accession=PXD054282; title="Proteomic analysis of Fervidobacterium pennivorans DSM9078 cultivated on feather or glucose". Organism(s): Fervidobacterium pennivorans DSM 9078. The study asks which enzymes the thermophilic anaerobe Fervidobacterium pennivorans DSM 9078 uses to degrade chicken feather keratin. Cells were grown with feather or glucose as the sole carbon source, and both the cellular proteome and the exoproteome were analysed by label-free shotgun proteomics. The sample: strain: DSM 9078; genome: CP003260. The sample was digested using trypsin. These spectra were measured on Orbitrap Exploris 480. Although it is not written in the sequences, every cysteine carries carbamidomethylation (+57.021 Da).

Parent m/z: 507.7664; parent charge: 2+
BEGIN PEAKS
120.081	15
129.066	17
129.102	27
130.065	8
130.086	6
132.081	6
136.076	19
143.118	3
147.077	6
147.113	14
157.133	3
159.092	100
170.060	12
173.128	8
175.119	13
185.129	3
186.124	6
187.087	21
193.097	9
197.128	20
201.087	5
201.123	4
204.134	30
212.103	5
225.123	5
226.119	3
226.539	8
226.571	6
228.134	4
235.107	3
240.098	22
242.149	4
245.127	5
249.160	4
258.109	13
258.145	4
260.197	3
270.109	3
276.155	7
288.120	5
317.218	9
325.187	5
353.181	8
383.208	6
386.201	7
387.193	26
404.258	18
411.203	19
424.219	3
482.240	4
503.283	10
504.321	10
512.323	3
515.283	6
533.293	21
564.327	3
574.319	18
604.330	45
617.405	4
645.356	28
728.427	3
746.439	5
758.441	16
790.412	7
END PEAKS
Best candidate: [-17.0265]-QLWAESLGK (confidence 99%)
Mass error: +0.1 ppm | Explained intensity: 51% | Backbone bonds with an ion: 6 of 8 | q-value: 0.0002 | Source protein: Glucose-6-phosphate isomerase (pgi, H9UDI4) | Residues: 278-286 | Neutral mass: 1013.518 Da
Annotation:
129.102 y1-H2O
130.086 y1-NH3
147.113 y1
159.092 Imm-W
173.128 internal SL-CO
186.124 y2-H2O
197.128 a2
201.087 internal AE
201.123 internal SL
204.134 y2
225.123 b2
258.145 y5-H2O^2+
270.109 internal AES-H2O
288.120 internal AES
317.218 y3
383.208 a3
387.193 y7-NH3^2+
411.203 b3
482.240 b4
515.283 y5-H2O
533.293 y5
604.330 y6
790.412 y7